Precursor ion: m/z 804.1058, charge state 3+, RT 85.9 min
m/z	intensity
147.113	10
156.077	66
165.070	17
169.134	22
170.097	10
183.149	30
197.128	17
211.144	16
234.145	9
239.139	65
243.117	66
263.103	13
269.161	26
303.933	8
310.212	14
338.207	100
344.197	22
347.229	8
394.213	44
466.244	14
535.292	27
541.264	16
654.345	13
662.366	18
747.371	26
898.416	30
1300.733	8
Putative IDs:
- (cam)-VPTADLEDVLPLAEDITTILSK, 0.30
- VPTAD(cam)LEDVLPLAEDITTILSK, 0.05
Positional isomers that this scan does not fully resolve.
Measured neutral mass: 2409.296 Da
Peak annotations (first sequence):
ion	m/z
y1	147.113
y2	234.145
y3	347.229
b5	541.264
b6	654.345
b8	898.416
y12	1300.733

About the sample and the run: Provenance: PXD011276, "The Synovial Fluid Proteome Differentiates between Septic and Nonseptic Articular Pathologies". Taxon: Equus caballus. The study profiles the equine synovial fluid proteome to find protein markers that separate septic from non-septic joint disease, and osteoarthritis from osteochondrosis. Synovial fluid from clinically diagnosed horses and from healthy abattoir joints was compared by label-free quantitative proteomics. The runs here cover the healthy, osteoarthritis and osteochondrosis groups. The sample: material: synovial fluid; health: healthy; collection: post mortem, abattoir; extract: ProteoMiner low-abundance protein enrichment, on-bead tryptic digest. Proteins were cut into peptides with trypsin. Instrument used: Q Exactive.